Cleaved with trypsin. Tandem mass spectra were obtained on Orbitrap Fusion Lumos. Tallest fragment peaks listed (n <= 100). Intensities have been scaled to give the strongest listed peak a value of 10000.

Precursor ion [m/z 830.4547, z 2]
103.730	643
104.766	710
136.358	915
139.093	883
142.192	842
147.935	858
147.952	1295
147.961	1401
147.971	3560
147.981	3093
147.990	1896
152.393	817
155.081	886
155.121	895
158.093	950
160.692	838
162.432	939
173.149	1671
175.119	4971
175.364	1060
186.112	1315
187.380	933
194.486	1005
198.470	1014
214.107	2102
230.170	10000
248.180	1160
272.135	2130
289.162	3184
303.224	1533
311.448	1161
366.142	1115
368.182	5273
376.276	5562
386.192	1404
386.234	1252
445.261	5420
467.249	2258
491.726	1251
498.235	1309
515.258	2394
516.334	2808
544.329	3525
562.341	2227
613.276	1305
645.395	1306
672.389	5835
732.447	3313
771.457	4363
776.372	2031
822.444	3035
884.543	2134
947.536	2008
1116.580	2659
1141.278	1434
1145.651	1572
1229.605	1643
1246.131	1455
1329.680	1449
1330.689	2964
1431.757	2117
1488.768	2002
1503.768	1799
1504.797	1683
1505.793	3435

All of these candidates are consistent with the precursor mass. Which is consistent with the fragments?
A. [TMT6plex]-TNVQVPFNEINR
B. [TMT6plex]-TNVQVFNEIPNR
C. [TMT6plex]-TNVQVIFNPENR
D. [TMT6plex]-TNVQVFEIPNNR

Answer: C

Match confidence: near certain, 99%
Fragment assignments: 175.119 (y1), 289.162 (y2), 515.258 (y4), 776.372 (y6), 1116.580 (y9), 1329.680 (y11), 445.261 (b2), 544.329 (b3), 672.389 (b4), 771.457 (b5), 884.543 (b6), 1145.651 (b8), 158.093 (y1-NH3), 272.135 (y2-NH3), 498.235 (y4-NH3), 303.224 (a1), 516.334 (a3), 230.170 (cleaved tag)